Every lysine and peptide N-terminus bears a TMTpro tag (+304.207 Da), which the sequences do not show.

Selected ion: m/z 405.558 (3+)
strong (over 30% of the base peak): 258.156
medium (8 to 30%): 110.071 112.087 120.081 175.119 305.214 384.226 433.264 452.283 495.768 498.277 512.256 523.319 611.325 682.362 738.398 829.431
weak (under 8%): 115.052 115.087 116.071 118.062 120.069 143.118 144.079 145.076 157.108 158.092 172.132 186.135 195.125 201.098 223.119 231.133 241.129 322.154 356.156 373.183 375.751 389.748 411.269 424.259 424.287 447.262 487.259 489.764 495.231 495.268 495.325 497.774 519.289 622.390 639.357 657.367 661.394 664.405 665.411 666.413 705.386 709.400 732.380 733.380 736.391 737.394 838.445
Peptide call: FAVRDM[Oxidation]R
Probability: 99%
Lower-ranked matches: none in contention
Modified residues: oxidation on M6
Formula: C46[13C]7H88N14[15N]2O14S
Intensity explained: 52%
Cleavages seen: 6 of 6
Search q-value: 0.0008
Fragment ions: y1+ 175.119, y2+ 322.154, b1+ 452.283, b2+ 523.319, b3+ 622.390, b4++ 389.748, b5++ 447.262, y1-H2O+ 157.108, y1-NH3+ 158.092, y2-CH4SO+ 258.156, y3-CH4SO+ 373.183, a1+ 424.287, a2+ 495.325, precursor-CH4SO+++ 384.226, immonium R-NH3 112.087, immonium F 120.081, intact tag 305.214

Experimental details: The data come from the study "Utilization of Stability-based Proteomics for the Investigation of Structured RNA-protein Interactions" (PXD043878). The sample is from Homo sapiens. Sample conditions: strain: LNCaP; material: nuclear lysate. Digestion protease: trypsin. Tandem mass spectra were obtained on Orbitrap Exploris 480 by means of HCD fragmentation.